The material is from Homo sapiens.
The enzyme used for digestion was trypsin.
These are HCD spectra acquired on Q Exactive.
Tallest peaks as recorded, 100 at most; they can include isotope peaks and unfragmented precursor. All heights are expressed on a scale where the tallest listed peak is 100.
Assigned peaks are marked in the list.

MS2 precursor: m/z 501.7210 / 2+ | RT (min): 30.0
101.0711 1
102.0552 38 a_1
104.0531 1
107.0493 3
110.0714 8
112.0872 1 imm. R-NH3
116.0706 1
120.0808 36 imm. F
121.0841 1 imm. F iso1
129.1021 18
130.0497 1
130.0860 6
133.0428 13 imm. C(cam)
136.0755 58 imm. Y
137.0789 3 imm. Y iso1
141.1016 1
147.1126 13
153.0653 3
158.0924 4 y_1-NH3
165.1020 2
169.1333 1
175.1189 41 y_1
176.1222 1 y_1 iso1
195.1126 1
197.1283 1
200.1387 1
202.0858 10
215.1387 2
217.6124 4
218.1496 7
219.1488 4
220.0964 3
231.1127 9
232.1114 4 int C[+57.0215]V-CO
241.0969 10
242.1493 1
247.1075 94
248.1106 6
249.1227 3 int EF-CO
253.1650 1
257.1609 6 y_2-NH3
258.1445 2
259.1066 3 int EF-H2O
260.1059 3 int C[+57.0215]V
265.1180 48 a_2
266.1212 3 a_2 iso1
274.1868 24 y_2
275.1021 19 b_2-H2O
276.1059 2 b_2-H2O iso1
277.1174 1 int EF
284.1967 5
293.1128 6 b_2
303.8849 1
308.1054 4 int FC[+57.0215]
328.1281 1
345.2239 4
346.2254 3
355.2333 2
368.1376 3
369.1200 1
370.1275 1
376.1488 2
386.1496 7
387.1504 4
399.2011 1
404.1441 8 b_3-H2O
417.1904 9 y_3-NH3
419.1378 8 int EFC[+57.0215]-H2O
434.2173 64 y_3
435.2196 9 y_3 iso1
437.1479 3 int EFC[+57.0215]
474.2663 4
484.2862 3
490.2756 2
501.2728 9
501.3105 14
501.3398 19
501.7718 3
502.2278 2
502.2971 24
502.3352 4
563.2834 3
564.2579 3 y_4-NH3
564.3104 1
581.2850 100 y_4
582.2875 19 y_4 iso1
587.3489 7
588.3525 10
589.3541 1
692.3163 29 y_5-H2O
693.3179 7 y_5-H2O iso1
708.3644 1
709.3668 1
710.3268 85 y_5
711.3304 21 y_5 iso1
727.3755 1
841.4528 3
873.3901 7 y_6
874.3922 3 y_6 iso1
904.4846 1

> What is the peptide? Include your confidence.
EYEFC[+57.0215]VR
Estimated probability: 99%